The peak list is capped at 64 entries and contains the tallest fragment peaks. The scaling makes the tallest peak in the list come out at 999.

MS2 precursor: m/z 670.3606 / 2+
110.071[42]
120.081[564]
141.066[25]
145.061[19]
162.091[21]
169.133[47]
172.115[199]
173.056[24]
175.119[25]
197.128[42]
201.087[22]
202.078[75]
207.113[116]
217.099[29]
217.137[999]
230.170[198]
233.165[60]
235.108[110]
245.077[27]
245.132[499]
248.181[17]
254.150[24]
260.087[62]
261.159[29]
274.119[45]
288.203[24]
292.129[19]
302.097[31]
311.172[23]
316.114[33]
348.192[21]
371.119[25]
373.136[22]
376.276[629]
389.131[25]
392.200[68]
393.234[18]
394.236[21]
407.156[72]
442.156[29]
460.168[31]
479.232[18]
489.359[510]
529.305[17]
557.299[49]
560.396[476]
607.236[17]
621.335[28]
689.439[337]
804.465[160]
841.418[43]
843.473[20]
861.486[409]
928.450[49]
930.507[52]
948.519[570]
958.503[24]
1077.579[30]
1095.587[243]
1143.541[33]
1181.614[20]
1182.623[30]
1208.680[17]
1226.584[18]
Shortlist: {"MLFSGDEALK[+229.1629]": "99%"}
Modified residues: a TMT 6/10/11-plex tag on K10 | Chemical formula: C57[13C]4H99N12[15N]O18S | Mass error: +0.8 ppm | Cleavages seen: 9 of 9 | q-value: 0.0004 | Residues whose order the peaks leave open: none
Marked peaks:
- 376.276: y1 +K[+229.1629]
- 489.359: y2 +L
- 560.396: y3 +A
- 689.439: y4 +E
- 804.465: y5 +D
- 861.486: y6 +G
- 948.519: y7 +S
- 1095.587: y8 +F
- 1208.680: y9 +L
- 245.132: b2 +ML
- 392.200: b3 +F
- 479.232: b4 +S
- 843.473: y6-H2O
- 930.507: y7-H2O
- 1077.579: y8-H2O
- 217.137: a2
- 145.061: internal-SG
- 173.056: internal-GD
- 201.087: internal-EA
- 207.113: internal-FS-CO
- 217.099: internal-FS-H2O
- 233.165: internal-LF-CO
- 235.108: internal-FS
- 245.077: internal-DE
- 260.087: internal-SGD
- 261.159: internal-LF
- 274.119: internal-FSG-H2O
- 292.129: internal-FSG
- 302.097: internal-GDE
- 316.114: internal-DEA
- 348.192: internal-LFS
- 373.136: internal-GDEA
- 389.131: internal-SGDE
- 407.156: internal-FSGD
- 120.081: imm F
- 230.170: intact tag

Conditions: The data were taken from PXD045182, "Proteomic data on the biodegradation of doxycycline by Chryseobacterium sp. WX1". The specimen is from Chryseobacterium sp. P567. Sample conditions: strain: WX1; material: cells; time: 24 h; medium: doxycycline degradation medium. Cleaved with trypsin. The instrument in this experiment was Orbitrap Exploris 480; ions were fragmented by HCD.